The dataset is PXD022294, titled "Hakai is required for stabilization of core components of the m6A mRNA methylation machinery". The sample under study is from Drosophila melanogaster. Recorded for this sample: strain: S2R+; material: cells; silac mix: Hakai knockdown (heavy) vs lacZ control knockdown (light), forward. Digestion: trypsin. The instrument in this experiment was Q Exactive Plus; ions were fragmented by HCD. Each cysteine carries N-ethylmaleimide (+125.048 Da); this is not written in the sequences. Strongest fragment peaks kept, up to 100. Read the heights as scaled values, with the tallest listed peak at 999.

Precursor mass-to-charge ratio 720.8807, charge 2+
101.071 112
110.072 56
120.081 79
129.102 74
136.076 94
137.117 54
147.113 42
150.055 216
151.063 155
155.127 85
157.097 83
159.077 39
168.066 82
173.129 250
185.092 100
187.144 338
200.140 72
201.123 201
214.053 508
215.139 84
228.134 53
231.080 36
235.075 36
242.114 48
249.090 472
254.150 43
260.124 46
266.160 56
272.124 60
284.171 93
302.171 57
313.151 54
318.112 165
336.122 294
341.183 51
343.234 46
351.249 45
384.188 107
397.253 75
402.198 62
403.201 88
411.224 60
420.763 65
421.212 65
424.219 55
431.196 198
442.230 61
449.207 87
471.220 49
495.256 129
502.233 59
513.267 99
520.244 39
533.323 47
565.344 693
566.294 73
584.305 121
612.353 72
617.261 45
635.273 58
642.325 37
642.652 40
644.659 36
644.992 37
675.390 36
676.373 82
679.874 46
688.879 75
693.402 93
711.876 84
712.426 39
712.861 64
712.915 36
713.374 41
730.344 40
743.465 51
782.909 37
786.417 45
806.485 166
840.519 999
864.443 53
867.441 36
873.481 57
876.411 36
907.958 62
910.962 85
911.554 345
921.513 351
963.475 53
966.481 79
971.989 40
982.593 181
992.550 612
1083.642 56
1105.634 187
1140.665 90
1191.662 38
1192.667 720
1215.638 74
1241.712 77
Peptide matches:
#1 TM[Oxidation]SLADLQPALEK[Label:13C(6)15N(2)] 0.99
Chemical formula: C55[13C]6H105N13[15N]2O22S
Monoisotopic mass: 1439.7421 Da
Error: +3.3 ppm
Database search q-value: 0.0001
Species: Drosophila melanogaster
Residues whose order the peaks leave open: T1-M2, P9-A10
Fragment annotation:
* 155.127 = y1
* 284.171 = y2
* 397.253 = y3
* 565.344 = y5
* 693.402 = y6
* 806.485 = y7
* 921.513 = y8
* 992.550 = y9
* 1105.634 = y10
* 1192.667 = y11
* 249.090 = b2
* 336.122 = b3
* 449.207 = b4
* 520.244 = b5
* 635.273 = b6
* 876.411 = b8
* 137.117 = y1-H2O
* 266.160 = y2-H2O
* 675.390 = y6-H2O
* 676.373 = y6-NH3
* 185.092 = b2-CH4SO
* 231.080 = b2-H2O
* 272.124 = b3-CH4SO
* 318.112 = b3-H2O
* 431.196 = b4-H2O
* 502.233 = b5-H2O
* 617.261 = b6-H2O
* 730.344 = b7-H2O
* 421.212 = a4
* 688.879 = prec-CH4SO²⁺
* 711.876 = prec-H2O²⁺
* 173.129 = int SL-CO
* 201.123 = int SL
* 235.075 = int M[Oxidation]S
* 411.224 = int PALE
* 101.071 = Imm-Q